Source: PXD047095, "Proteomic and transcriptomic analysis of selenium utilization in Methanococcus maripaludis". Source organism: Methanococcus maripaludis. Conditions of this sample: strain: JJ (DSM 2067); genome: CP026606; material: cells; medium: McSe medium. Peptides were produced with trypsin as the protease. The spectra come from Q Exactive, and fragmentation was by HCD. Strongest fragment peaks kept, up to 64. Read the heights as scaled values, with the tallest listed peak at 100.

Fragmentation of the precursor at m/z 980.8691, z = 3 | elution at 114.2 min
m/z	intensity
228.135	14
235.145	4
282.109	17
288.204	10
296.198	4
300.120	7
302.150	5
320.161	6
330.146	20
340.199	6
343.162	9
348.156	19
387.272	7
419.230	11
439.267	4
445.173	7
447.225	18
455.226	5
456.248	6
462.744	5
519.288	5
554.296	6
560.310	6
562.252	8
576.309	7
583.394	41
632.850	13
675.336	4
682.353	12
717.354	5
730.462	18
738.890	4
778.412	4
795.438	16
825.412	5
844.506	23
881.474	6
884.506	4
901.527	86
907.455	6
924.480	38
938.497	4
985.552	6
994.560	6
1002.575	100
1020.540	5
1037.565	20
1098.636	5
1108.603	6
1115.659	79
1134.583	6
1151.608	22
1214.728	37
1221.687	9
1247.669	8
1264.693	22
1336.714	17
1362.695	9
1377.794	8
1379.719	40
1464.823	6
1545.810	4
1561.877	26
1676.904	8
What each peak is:
288.204,y_2 +IR
387.272,y_3 +V
583.394,y_5 +PV
730.462,y_6 +F
844.506,y_7 +N
901.527,y_8 +G
1002.575,y_9 +T
1115.659,y_10 +I
1214.728,y_11 +V
1377.794,y_12 +Y
1464.823,y_13 +S
1561.877,y_14 +P
1676.904,y_15 +D
439.267,b_4
554.296,b_5 +D
682.353,b_6 +Q
795.438,b_7 +L
924.480,b_8 +E
462.744,b_8^2
1037.565,b_9 +L
519.288,b_9^2
1151.608,b_10 +N
576.309,b_10^2
1264.693,b_11 +I
632.850,b_11^2
1379.719,b_12 +D
738.890,b_13^2 +P
1020.540,b_18^2
884.506,y_8-NH3
985.552,y_9-NH3
1098.636,y_10-NH3
778.412,b_7-NH3
907.455,b_8-NH3
1134.583,b_10-NH3
1247.669,b_11-NH3
1362.695,b_12-NH3
228.135,internal-LN
282.109,internal-DPS-H2O
296.198,internal-PVV
300.120,internal-DPS
330.146,internal-PSY-H2O
343.162,internal-NID
348.156,internal-PSY
447.225,internal-PSYV
456.248,internal-LNID
560.310,internal-PSYVI
Likeliest peptide: [Carbamyl]-VPAKDQLELNIDPSYVITGNFPVVIR
Match confidence: 65%
Not ruled out: something else 35%
Observed mass: 2939.585 Da